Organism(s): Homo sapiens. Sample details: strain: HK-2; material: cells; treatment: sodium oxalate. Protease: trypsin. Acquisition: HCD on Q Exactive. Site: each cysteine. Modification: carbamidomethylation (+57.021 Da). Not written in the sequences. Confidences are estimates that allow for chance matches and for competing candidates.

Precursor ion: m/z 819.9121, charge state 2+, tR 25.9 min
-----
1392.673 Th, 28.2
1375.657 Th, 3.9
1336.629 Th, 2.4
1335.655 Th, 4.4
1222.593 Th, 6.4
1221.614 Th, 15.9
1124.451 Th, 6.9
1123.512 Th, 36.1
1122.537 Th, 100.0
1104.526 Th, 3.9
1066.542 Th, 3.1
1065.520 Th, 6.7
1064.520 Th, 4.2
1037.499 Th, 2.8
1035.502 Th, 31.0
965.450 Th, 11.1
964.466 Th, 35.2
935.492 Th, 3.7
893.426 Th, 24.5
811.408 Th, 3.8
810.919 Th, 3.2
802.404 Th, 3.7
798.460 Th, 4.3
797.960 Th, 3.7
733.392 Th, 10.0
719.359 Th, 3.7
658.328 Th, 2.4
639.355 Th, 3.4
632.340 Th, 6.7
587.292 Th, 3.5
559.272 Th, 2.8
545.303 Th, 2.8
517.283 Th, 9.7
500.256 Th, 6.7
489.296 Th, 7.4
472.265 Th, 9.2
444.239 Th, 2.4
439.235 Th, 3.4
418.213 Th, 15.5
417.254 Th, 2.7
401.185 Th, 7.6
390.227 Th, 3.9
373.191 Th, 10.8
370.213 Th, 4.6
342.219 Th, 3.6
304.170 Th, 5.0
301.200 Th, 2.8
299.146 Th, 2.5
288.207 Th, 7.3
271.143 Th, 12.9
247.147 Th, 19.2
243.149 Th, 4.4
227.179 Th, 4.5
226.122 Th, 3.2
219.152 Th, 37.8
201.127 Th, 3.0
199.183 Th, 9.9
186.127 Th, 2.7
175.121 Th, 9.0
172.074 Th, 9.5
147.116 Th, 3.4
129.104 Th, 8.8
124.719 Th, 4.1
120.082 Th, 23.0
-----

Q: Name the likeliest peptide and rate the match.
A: FVGNVSAACTSQELR
How sure: 99%

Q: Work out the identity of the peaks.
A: y10 1122.537, a2 219.152, y8 964.466, y9 1035.502, y13 1392.673, y7 893.426, immonium F 120.082, b2 247.147, y11 1221.614, b4 418.213, int VGN 271.143, y6 733.392, b5 517.283, int GN 172.074, y1 175.121, b4-NH3 401.185, y2 288.207, b5-NH3 500.256, y5 632.340, b3 304.170, int VGNV 370.213, y12 1335.655, y10-H2O 1104.526, b6-NH3 587.292, y3 417.254, b7-NH3 658.328

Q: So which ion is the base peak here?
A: m/z 1122.537 is due to y10, that is, the last 10 residues (SAACTSQELR), charge 1+.

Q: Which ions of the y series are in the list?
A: y1, y2, y3, y5, y6, y7, y8, y9, y10, y11, y12 and y13.